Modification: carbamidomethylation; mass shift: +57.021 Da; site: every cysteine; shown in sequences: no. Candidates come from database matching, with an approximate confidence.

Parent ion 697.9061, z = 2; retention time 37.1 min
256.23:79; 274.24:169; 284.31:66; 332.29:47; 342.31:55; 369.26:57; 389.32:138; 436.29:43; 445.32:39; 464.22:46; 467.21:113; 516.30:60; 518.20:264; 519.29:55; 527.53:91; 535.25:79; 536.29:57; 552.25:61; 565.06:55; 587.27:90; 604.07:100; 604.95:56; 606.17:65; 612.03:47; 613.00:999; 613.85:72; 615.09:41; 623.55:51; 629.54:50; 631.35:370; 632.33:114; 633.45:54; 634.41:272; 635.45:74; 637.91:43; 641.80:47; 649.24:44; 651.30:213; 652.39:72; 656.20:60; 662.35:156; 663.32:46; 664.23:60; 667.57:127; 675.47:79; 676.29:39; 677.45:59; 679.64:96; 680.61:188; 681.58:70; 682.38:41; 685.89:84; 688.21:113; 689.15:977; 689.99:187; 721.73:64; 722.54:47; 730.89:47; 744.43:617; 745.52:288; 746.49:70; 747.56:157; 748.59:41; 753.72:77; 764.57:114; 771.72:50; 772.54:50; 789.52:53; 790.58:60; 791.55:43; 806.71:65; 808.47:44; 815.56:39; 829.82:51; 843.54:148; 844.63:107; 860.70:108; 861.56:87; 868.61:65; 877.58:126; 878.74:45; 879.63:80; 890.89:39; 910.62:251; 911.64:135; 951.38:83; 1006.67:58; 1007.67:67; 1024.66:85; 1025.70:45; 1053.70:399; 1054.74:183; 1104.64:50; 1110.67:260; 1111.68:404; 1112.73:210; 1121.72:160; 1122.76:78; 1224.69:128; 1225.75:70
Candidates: {"AVNGPLVILEDVR": "99%"}
Elemental formula: C62H107N17O19 | Monoisotopic mass: 1393.7929 Da | Precursor mass error: +3.4 ppm | Explained intensity: 58% | Backbone bonds with an ion: 10 of 12 | Order taken from the database: P5-L6, V12-R13
Annotated peaks: 256.23 y2-H2O, 274.24 y2, 342.31 b4, 389.32 y3, 518.20 y4, 519.29 y4 isotope, 527.53 y9++, 535.25 b6-NH3, 552.25 b6, 613.00 y11++, 631.35 y5, 632.33 y5 isotope, 634.41 b7-NH3, 635.45 b7-NH3 isotope, 651.30 b7, 652.39 b7 isotope, 662.35 y12++, 689.15 precursor-H2O++, 744.43 y6, 745.52 y6 isotope, 747.56 b8-NH3, 748.59 b8-NH3 isotope, 764.57 b8, 843.54 y7, 877.58 b9, 878.74 b9 isotope, 1006.67 b10, 1053.70 y9, 1054.74 y9 isotope, 1104.64 b11-NH3, 1110.67 y10, 1121.72 b11, 1122.76 b11 isotope, 1224.69 y11, 1225.75 y11 isotope

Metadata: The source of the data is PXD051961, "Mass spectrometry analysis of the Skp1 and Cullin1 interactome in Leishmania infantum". Biological source: Leishmania infantum. Promastigote NP-40 lysates (20 mg protein) immunoprecipitated with anti-myc beads, on-bead trypsin digestion, C18 StageTip desalting; EASY-nLC PicoFrit C18 65 min gradient, Orbitrap Velos DDA top20 CID; Proteome Discoverer/Sequest. Sample details: material: promastigote cells; genotype: parental Cas9 T7 (untagged control); treatment: anti-myc pull-down, no bait (control); extract: anti-myc immunoprecipitate, on-bead tryptic digest. The sample was digested using trypsin. Acquisition details: instrument LTQ Orbitrap Velos, fragmentation CID. Expect fragment mass errors of up to 0.5 m/z.